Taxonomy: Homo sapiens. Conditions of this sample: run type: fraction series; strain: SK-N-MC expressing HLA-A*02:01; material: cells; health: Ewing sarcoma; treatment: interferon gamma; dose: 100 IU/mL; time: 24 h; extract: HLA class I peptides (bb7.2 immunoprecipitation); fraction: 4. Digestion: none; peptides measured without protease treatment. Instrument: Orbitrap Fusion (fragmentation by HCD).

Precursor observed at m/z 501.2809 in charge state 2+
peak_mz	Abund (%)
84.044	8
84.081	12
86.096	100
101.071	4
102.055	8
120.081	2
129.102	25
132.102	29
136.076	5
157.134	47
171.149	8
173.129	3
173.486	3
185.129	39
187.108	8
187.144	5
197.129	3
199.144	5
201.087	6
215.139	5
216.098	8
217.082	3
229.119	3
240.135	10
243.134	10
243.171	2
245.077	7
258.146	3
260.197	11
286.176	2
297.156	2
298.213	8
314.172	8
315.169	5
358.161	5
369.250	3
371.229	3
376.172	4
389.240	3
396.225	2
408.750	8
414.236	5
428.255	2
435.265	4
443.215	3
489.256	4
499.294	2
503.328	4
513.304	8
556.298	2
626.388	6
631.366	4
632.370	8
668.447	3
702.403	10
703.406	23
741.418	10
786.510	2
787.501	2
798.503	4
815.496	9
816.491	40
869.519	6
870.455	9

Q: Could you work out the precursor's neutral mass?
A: Result 1000.547 Da; calc: (m/z − 1.00728) × 2.

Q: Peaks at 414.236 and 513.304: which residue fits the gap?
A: The separation is 99.068, consistent with valine (V) at residue mass 99.068.

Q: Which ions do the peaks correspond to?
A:
mz,ion
86.096,L/I immonium
132.102,y1
243.134,y2-H2O
741.418,b7
870.455,b8
513.304,b5
102.055,E immonium
171.149,a2
84.044,E-H2O immonium
626.388,b6
315.169,internal VSQ
199.144,b2
414.236,b4
358.161,y3-H2O
376.172,y3
489.256,y4
101.071,Q immonium
286.176,b3
297.156,internal VSQ-H2O
396.225,b4-H2O

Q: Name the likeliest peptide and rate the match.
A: VVSQVLDEL
Certainty: 99%
Close rivals: n/a
Another precursor seems to contribute: ALLAELEKI (2+), giving b2 185.129, y2 260.197, b3 298.213, b4 369.250, y3 389.240, y5 631.366, y6 702.403